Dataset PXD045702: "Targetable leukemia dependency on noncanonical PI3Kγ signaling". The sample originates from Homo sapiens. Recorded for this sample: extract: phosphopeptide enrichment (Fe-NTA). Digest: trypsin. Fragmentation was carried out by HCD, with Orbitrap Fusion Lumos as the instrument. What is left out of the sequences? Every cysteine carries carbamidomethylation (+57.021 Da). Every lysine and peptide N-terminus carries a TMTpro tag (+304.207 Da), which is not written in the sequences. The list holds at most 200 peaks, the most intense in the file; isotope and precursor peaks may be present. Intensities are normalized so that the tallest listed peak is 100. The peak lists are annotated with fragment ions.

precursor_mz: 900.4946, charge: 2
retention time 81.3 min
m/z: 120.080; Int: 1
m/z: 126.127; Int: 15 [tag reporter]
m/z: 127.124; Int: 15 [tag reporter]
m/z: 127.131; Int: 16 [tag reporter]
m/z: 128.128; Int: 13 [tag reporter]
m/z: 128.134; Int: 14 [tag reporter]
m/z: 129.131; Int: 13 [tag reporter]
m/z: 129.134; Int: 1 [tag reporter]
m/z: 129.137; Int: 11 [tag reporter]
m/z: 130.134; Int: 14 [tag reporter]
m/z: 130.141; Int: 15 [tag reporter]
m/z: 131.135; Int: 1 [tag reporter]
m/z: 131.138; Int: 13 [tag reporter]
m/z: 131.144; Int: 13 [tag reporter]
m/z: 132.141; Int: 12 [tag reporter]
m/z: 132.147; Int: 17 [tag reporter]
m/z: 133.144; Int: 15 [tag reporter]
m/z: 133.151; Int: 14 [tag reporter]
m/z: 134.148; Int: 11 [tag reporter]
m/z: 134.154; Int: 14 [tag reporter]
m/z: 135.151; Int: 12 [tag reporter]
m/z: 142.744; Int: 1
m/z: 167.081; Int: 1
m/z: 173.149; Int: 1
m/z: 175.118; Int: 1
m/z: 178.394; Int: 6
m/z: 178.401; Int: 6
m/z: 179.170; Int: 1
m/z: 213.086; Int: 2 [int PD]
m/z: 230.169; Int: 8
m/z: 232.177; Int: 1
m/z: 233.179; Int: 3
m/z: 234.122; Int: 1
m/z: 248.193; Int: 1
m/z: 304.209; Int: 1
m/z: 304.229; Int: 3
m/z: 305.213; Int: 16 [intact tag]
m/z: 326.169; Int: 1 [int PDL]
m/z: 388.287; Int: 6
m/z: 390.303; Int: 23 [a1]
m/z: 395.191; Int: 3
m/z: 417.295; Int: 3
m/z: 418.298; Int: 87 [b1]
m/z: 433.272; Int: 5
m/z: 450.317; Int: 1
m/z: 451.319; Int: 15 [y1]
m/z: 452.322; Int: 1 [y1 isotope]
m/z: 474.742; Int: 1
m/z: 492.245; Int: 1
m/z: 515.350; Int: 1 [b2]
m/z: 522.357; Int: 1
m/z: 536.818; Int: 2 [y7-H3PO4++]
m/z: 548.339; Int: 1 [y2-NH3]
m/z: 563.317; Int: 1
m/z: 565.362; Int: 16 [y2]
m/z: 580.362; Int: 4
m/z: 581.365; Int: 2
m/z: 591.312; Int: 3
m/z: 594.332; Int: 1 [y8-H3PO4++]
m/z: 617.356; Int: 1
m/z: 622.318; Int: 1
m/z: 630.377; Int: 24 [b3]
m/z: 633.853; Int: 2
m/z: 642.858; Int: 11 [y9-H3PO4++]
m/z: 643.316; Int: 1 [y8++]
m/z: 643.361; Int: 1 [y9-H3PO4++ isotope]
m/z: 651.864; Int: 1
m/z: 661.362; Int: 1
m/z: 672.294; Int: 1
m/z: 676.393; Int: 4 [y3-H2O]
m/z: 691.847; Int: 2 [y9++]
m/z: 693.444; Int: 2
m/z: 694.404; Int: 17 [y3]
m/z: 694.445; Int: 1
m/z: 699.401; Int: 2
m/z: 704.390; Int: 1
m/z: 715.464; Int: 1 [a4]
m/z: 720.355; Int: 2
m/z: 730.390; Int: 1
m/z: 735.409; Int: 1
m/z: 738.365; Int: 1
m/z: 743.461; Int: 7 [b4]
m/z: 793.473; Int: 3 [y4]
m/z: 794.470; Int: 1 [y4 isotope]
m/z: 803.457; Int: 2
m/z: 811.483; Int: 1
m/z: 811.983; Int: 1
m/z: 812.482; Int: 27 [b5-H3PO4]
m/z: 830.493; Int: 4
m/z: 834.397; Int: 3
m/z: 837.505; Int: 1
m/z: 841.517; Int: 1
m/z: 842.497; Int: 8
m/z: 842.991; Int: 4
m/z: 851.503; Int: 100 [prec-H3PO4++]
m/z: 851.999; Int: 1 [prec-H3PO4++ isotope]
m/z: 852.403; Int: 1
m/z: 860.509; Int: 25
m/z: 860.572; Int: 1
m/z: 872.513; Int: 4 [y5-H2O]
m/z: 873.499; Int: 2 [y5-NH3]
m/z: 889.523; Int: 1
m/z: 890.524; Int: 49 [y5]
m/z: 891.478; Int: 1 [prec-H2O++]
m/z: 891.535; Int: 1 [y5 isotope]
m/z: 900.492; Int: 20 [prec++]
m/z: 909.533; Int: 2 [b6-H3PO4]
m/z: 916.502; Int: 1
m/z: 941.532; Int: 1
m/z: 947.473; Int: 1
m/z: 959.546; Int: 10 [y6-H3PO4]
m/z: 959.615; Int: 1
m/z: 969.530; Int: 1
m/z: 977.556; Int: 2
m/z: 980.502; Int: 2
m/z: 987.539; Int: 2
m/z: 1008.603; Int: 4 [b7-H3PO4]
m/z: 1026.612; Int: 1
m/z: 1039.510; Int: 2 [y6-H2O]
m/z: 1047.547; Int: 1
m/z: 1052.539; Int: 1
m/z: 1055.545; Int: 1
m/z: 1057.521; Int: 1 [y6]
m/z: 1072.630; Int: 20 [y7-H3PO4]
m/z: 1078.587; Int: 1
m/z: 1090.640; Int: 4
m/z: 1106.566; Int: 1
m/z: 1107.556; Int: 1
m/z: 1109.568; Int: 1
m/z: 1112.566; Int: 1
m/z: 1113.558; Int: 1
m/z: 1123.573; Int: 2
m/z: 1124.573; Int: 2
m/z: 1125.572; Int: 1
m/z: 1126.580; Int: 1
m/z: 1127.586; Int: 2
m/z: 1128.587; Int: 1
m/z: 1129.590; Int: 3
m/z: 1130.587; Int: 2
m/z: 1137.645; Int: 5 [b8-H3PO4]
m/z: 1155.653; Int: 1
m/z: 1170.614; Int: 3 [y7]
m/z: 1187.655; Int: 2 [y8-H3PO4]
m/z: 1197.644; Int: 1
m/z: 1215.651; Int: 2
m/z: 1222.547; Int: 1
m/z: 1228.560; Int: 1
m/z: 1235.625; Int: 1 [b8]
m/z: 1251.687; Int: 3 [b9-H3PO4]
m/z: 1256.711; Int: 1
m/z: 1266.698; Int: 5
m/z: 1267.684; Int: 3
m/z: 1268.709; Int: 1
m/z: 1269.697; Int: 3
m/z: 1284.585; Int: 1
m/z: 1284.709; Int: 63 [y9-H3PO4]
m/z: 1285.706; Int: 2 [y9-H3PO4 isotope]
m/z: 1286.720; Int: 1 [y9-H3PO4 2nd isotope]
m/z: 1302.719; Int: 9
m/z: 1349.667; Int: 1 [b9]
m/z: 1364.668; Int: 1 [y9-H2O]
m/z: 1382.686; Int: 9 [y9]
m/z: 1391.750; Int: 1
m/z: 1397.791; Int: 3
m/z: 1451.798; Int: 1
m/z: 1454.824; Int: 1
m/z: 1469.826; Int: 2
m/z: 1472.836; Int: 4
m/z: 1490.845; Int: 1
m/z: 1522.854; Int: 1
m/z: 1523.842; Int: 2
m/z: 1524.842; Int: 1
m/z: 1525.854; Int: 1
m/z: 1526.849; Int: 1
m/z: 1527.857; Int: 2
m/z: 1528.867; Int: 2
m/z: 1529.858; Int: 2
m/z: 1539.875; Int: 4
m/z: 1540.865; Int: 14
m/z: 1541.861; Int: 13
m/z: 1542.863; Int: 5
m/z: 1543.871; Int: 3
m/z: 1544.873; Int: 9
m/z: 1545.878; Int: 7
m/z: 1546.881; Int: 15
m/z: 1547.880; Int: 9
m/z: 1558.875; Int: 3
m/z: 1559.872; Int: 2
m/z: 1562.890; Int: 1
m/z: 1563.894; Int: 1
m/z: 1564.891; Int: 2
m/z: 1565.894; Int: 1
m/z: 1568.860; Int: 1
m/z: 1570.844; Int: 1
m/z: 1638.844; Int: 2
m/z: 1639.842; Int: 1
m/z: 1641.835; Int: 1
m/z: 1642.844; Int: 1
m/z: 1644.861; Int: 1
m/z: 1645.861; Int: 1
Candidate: LPDLS[+79.9663]PVENK
Assignment confidence: near certain, 99%
Mods: phosphorylation on S5 | Chemical formula: C65[13C]14H133N14[15N]4O26P | Mass error: +1.1 ppm | Explained intensity: 72% | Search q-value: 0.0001 | Observed mass: 1798.975 Da | Stretches of unproven order: none